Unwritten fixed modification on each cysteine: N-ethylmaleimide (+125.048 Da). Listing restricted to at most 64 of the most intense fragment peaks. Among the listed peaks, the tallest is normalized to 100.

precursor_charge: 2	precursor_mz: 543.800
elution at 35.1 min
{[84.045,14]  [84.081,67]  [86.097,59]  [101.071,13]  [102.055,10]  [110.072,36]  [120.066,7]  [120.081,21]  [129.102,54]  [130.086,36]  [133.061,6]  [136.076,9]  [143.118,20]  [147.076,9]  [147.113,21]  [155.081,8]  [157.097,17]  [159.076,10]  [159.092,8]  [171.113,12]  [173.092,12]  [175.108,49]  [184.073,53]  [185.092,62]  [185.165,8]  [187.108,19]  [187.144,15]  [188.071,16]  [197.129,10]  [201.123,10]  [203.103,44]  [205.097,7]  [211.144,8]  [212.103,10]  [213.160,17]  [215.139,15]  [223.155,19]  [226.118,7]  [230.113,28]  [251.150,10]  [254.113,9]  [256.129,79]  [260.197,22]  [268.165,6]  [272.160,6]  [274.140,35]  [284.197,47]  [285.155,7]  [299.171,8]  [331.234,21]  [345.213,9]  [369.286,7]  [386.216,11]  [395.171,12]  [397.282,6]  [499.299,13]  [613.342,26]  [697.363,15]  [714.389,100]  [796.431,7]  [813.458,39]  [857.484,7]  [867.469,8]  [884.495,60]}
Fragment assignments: Imm-L/I at 86.097, y1+ at 133.061, internal-AV-CO at 143.118, internal-TA-H2O at 155.081, internal-AV at 171.113, internal-TA at 173.092, a2+ at 175.108, b2-H2O+ at 185.092, internal-VT at 201.123, b2+ at 203.103, y2-H2O+ at 212.103, y2+ at 230.113, b3-H2O+ at 256.129, internal-TAV at 272.160, b3+ at 274.140, y3+ at 386.216, y4+ at 499.299, y5+ at 613.342, y6-NH3+ at 697.363, y6+ at 714.389, y7-NH3+ at 796.431, y7+ at 813.458, b8+ at 857.484, y8-NH3+ at 867.469, y8+ at 884.495
Candidates:
1) TTAVTNLRPN (confidence 0.99)
Theoretical neutral mass: 1085.5829 Da; Intensity explained: 51%; Bonds covered: 8 of 9; Protein's organism: Caenorhabditis elegans; Termini: one end was not made by the enzyme

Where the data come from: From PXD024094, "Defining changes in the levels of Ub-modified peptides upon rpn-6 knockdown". The sample was obtained from Caenorhabditis elegans. Sample conditions: material: whole worms; genotype: wild type; time: day 5 of adulthood; extract: diGly (K-ε-GG) peptide enrichment; treatment: vector RNAi (control). The protease here was trypsin. Measured on Q Exactive HF (HCD).